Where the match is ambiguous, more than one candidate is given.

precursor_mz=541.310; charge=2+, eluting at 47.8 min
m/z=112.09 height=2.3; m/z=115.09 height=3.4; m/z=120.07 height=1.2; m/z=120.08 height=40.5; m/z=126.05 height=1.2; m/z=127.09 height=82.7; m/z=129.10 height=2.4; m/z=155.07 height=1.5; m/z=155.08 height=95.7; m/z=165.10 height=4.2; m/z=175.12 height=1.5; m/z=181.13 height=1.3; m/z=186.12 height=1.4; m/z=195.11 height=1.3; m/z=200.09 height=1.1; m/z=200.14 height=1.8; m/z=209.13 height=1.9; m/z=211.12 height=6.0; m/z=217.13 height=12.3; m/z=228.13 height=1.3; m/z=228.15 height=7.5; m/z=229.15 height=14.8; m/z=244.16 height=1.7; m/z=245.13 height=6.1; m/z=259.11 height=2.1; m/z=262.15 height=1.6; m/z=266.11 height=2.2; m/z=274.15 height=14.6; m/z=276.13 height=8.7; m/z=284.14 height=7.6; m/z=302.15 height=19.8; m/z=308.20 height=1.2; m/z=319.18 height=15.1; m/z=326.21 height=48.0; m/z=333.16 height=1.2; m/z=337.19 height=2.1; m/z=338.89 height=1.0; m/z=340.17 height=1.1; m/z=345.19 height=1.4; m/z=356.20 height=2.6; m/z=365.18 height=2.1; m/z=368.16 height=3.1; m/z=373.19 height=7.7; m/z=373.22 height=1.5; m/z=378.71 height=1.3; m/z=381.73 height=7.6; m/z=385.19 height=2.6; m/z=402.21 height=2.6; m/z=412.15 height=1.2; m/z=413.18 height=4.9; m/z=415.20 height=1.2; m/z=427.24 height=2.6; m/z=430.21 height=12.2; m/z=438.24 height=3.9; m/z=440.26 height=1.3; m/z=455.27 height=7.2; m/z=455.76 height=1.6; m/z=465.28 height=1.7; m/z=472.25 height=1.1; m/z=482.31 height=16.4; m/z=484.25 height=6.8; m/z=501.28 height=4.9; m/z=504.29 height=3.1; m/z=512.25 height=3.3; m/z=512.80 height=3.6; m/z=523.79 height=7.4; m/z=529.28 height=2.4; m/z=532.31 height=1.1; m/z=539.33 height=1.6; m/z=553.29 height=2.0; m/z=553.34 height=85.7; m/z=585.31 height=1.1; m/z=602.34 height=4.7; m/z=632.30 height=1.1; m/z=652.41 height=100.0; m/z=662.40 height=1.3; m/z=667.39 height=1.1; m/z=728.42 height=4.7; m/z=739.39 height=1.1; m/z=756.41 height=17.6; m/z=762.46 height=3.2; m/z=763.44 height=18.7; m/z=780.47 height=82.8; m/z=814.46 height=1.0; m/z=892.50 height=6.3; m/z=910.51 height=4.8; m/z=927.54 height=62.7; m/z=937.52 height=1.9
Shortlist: {"GPFQVARPPI": 0.50, "GPFQVARPPL": 0.50}
Mass alone cannot separate the I and L versions.
Measured neutral mass: 1080.605 Da
What each peak is, assuming the first: 652.41: y6; 155.08: b2; 553.34: y5; 780.47: y7; 127.09: a2; 927.54: y8; 326.21: y3; 120.08: immonium F; 302.15: b3; 763.44: y7-NH3; 756.41: b7; 482.31: y4; 229.15: y2; 274.15: a3; 217.13: int. PF-CO; 430.21: b4; 276.13: int. FQ; 373.19: int. PFQ; 284.14: b3-H2O; 228.15: int. AR; 455.27: int. QVAR; 245.13: int. PF; 413.18: b4-NH3; 501.28: a5; 910.51: y8-NH3; 728.42: a7; 512.80: y9++; 512.25: b5-NH3; 504.29: y9-NH3++; 402.21: a4; 427.24: b8++; 529.28: b5; 112.09: immonium R-NH3; 200.14: int. QV-CO; 465.28: y4-NH3; 455.76: y8-NH3++; 378.71: b7++; 195.11: int. PP; 228.13: int. QV; 308.20: y3-H2O; 739.39: b7-NH3; 472.25: int. PFQV; 532.31: prec-H2O++

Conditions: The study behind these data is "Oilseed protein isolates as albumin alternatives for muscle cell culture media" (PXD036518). Recorded for this sample: organism: Brassica napus; material: rapeseed protein isolate; extract: alkaline extraction, acid precipitation, soluble at pH 7.2, ultrafiltration 3 kDa. Cleavage enzyme: trypsin. Peptides were fragmented with HCD and the spectra were recorded on Orbitrap Exploris 480.